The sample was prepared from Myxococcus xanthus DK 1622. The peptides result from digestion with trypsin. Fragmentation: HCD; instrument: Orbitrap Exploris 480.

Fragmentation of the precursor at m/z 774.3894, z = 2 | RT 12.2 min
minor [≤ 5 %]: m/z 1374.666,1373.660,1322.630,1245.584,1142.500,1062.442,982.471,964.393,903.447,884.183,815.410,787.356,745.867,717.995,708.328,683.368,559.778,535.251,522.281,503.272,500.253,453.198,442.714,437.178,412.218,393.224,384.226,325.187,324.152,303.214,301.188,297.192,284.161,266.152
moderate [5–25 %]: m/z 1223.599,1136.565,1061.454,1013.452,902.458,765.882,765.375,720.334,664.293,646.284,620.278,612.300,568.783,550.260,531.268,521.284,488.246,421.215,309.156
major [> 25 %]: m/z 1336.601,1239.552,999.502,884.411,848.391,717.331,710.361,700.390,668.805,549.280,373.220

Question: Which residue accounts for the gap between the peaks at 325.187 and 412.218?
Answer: That is a gap of 87.031, so it matches serine (S) (residue mass 87.032).

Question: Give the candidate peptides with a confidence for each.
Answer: GAPVSHPSDPWNKR
Probability: 99%

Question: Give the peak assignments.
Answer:
| m/z | ion |
|---|---|
| 266.15 | PVS-H2O internal |
| 284.16 | PVS internal |
| 297.19 | a4 |
| 303.21 | y2 |
| 325.19 | b4 |
| 384.23 | a5 |
| 412.22 | b5 |
| 437.18 | HPSD internal |
| 500.25 | y8²⁺ |
| 521.28 | a6 |
| 531.27 | b6-H2O |
| 549.28 | b6 |
| 559.78 | y9-H2O²⁺ |
| 568.78 | y9²⁺ |
| 612.30 | y10²⁺ |
| 683.37 | y5-NH3 |
| 700.39 | y5 |
| 710.36 | y12²⁺ |
| 765.38 | p-H2O²⁺ |
| 765.88 | p-NH3²⁺ |
| 815.41 | y6 |
| 848.39 | b9 |
| 902.46 | y7 |
| 982.47 | y8-NH3 |
| 999.50 | y8 |
| 1136.57 | y9 |
| 1223.60 | y10 |
| 1245.58 | b12 |
| 1373.66 | b13 |
| 1374.67 | b13 isotope |
Looks chimeric with: GGPPPEEPPSDDPTR/2 at m/z 774.35, with b4 309.16, y3 373.22, y4 488.25, b6 535.25, b7 664.29, y7 787.36, y8 884.41, y9 1013.45, y10 1142.50, y11 1239.55, y12 1336.60